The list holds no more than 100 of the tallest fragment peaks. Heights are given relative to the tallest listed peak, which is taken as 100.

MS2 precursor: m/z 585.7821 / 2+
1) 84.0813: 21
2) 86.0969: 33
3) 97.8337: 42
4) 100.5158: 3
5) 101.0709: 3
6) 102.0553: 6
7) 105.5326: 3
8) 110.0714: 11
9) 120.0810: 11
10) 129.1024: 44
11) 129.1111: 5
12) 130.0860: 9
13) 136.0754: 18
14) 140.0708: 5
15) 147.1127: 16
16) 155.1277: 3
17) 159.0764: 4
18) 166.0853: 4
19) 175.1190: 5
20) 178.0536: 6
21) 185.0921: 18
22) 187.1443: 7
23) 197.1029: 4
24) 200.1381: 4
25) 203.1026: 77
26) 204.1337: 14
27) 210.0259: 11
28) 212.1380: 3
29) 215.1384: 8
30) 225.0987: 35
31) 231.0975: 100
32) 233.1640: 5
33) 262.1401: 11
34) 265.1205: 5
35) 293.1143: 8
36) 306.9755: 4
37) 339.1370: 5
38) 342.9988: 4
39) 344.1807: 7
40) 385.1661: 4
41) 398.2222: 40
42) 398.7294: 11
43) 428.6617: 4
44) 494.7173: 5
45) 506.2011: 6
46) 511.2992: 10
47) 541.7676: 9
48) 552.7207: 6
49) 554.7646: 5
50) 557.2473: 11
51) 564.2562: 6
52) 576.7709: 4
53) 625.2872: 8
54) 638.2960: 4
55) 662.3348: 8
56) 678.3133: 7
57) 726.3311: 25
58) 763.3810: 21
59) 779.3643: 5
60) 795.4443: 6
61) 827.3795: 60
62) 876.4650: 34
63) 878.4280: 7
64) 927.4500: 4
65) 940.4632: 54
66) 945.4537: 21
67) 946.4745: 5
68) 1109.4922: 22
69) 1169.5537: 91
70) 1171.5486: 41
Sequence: TELTTTM[Oxidation]TEK
P(correct): 99%
Formula: C47H83N11O21S
Calculated mass: 1169.5486 Da
Explained intensity: 47%
Bonds covered: 5 of 9
Precursor neutral mass: 1169.550 Da
Residues whose order the peaks leave open: T1-E2, T6-E9
Interpreted peaks: [(84.0813, "Imm-K-NH3"), (86.0969, "Imm-L/I"), (102.0553, "Imm-E"), (129.1024, "y1-H2O"), (130.0860, "y1-NH3"), (147.1127, "y1"), (203.1026, "a2"), (231.0975, "b2"), (344.1807, "b3"), (576.7709, "parent-H2O(2+)"), (625.2872, "y5"), (662.3348, "y6-CH4SO"), (726.3311, "y6"), (763.3810, "y7-CH4SO"), (827.3795, "y7"), (876.4650, "y8-CH4SO"), (940.4632, "y8")]

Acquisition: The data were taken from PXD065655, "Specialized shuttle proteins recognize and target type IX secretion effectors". Organism of origin: Flavobacterium johnsoniae. Sample conditions: strain: CJ1827 (streptomycin-resistant derivative of ATCC 17061); material: cell lysate; medium: Casitone Yeast Extract (CYE); extract: anti-GFP co-immunoprecipitation after DSSO cross-linking. For digestion, trypsin was used. Run on Q Exactive Plus. Fragments with a clear isotope pattern were recalculated as singly charged ions.